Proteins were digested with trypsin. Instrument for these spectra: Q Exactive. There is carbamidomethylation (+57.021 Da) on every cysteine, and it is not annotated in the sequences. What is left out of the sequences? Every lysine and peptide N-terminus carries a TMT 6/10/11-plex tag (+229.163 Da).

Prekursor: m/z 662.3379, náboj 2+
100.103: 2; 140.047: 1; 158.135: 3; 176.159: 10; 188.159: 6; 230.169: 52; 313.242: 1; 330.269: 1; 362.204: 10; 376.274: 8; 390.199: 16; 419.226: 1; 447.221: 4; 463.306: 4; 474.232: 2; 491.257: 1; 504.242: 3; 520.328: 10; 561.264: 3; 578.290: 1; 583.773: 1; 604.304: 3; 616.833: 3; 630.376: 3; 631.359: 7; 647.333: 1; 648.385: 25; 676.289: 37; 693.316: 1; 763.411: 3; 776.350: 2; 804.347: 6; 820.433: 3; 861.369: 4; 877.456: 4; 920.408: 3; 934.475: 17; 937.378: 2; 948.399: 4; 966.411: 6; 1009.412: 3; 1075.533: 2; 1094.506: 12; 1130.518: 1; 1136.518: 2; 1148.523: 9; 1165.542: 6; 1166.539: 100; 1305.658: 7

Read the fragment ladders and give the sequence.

Charge 2+ and m/z 662.3379 put the neutral mass of the precursor at 1322.661 Da.

y series, C-terminal residue first, counted from water plus a proton (19.018):
y1 376.274: +357.256 = K(+229.16)
y2 463.306: +87.032 = S
y3 520.328: +57.022 = G
y4 648.385: +128.057 = Q
y5 763.411: +115.026 = D
y6 820.433: +57.022 = G
y7 877.456: +57.023 = G
y8 934.475: +57.019 = G
From the end of the y ladder to the whole peptide (MH+): 389.19 = C(+57.02) with the terminal +229.16

b-ion series, N-terminus onward, starting at 1.007 (a proton):
b1 390.199: +389.192 = C(+57.02) with the terminal +229.16
b2 447.221: +57.022 = G
b3 504.242: +57.021 = G
b4 561.264: +57.022 = G
b5 676.289: +115.025 = D
b6 804.347: +128.058 = Q
b7 861.369: +57.022 = G
b8 948.399: +87.030 = S
MH+ - H2O - last b ion: 357.26 = K(+229.16)

CGGGDQGSK is the matched peptide, and its calculated mass is 1322.665 Da.

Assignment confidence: firm, 99%
Matched peaks:
230.169  tag ion
676.289  b5
648.385  y4
934.475  y8
390.199  b1
520.328  y3
362.204  a1
376.274  y1
631.359  y4-17
804.347  b6
463.306  y2
861.369  b7
948.399  b8
877.456  y7
447.221  b2
504.242  b3
820.433  y6
561.264  b4
763.411  y5
630.376  y4-18
920.408  a8
776.350  a6
419.226  a2